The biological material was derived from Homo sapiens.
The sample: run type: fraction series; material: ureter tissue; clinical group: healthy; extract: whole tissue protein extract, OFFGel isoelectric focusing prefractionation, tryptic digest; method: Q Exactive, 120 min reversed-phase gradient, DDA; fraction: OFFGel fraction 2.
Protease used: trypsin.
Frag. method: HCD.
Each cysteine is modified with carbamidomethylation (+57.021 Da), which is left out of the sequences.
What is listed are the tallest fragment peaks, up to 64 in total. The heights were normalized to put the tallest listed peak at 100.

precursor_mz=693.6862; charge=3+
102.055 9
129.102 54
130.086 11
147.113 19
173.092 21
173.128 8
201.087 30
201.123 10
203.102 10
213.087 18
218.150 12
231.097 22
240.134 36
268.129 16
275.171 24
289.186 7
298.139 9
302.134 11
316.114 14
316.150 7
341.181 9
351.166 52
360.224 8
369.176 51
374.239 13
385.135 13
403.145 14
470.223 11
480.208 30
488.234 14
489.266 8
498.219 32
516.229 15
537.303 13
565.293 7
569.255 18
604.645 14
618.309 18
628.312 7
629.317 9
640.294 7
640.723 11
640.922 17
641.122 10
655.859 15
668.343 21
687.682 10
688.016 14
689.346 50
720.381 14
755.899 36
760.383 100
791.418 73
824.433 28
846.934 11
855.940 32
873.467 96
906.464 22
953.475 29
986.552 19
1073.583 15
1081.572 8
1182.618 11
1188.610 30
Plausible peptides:
  [Gln->pyro-Glu]-QGVTEAAEKTKEGVMYVGAK	99%
Modifications: cyclisation to pyroglutamate on the N-terminus
Elemental formula: C90H147N23O31S
Calculated monoisotopic mass: 2078.0354 Da
Explained intensity: 64%
Bonds covered: 16 of 19
Source protein: Gamma-synuclein (SNCG, O76070)
Organism: Homo sapiens
Neutral mass: 2078.037 Da
Stretches of unproven order: Q1-V3, G13-V14
Matched peaks:
102.055 9 imm. E
129.102 54 y_1-H2O
130.086 11 y_1-NH3
147.113 19 y_1
173.092 21 EA-CO internal
173.128 8 ?
201.087 30 EA internal
201.123 10 y_2-NH3
203.102 10 TE-CO internal
213.087 18 TE-H2O internal
218.150 12 y_2
231.097 22 TE internal
240.134 36 a_3
268.129 16 b_3
275.171 24 y_3
289.186 7 ?
298.139 9 ?
302.134 11 TEA internal
316.114 14 ?
316.150 7 ?
341.181 9 a_4
351.166 52 b_4-H2O
360.224 8 ?
369.176 51 b_4
374.239 13 y_4
385.135 13 ?
403.145 14 ?
470.223 11 a_5
480.208 30 b_5-H2O
488.234 14 ?
489.266 8 ?
498.219 32 b_5
516.229 15 ?
537.303 13 y_5
565.293 7 ?
569.255 18 b_6
604.645 14 y_17 3+
618.309 18 ?
628.312 7 b_12 2+
629.317 9 ?
640.294 7 b_7
640.723 11 ?
640.922 17 ?
641.122 10 ?
655.859 15 y_12 2+
668.343 21 y_6
687.682 10 precursor-H2O 3+
688.016 14 precursor-NH3 3+
689.346 50 ?
720.381 14 y_13 2+
755.899 36 y_14 2+
760.383 100 ?
791.418 73 y_15 2+
824.433 28 y_8
846.934 11 y_16-H2O 2+
855.940 32 y_16 2+
873.467 96 ?
906.464 22 y_17 2+
953.475 29 y_9
986.552 19 ?
1073.583 15 ?
1081.572 8 y_10
1182.618 11 y_11
1188.610 30 ?